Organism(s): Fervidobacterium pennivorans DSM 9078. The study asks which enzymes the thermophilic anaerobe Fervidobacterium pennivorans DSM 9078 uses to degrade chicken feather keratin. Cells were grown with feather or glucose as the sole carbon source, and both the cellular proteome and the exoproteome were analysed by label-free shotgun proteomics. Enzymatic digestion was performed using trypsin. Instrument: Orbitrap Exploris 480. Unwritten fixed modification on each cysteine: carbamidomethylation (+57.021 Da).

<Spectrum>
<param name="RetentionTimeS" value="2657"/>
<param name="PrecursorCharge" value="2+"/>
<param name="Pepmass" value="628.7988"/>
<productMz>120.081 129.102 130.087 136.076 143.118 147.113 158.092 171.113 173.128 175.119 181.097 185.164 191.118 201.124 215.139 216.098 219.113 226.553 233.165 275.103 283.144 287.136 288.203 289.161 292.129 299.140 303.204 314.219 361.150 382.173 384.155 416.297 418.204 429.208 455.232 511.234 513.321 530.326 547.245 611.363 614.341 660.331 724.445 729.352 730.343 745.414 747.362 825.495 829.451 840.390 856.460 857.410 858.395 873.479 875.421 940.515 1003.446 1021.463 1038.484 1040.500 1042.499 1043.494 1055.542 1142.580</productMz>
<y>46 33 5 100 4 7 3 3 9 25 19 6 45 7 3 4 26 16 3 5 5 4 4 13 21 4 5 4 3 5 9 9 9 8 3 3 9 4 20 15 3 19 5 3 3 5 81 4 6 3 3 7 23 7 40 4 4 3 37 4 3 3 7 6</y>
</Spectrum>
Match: AFYQSIEENR - 0.99
PTMs: none
Molecular formula: C55H81N15O19
Error: -0.2 ppm
Share of listed intensity explained: 69%
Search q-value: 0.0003
Protein's organism: Fervidobacterium pennivorans
Observed mass: 1255.583 Da
Stretches of unproven order: A1-F2
Peak identities: 136.08 [immonium Y] | 747.36 [y6] | 120.08 [immonium F] | 191.12 [a2] | 875.42 [y7] | 1038.48 [y8] | 219.11 [b2] | 175.12 [y1] | 858.40 [y7-NH3] | 292.13 [internal YQ] | 547.25 [y4] | 660.33 [y5] | 289.16 [y2] | 173.13 [internal SI-CO] | 418.20 [y3] | 429.21 [y7-H2O(2+)] | 857.41 [y7-H2O] | 201.12 [internal SI] | 382.17 [b3] | 216.10 [internal QS] | 729.35 [y6-H2O] | 1021.46 [y8-NH3] | 158.09 [y1-NH3] | 511.23 [y8-NH3(2+)]